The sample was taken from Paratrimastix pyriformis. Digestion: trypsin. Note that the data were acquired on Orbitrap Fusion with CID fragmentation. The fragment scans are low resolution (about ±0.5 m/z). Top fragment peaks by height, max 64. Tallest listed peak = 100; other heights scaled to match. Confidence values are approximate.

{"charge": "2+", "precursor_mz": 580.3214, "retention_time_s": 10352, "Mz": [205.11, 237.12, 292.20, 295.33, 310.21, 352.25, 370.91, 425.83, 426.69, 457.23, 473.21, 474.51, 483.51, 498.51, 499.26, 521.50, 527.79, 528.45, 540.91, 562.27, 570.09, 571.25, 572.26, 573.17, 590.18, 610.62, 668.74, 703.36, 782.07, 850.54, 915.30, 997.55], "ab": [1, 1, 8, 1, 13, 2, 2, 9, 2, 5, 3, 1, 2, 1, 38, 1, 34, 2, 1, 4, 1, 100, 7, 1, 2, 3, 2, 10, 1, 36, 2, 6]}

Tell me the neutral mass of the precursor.
Result 1158.628 Da; calc: (m/z − 1.00728) × 2.

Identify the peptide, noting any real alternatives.
[TMT6plex]-FNVLFFGS (prob. 0.99)

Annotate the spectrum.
{"y3": 310.21, "y4": 457.23, "b4": 703.36, "b5": 850.54, "b6": 997.55, "y3-H2O": 292.20, "b2-H2O": 473.21, "a3": 562.27, "prec-H2O(2+)": 571.25}

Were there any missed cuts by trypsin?
There are none.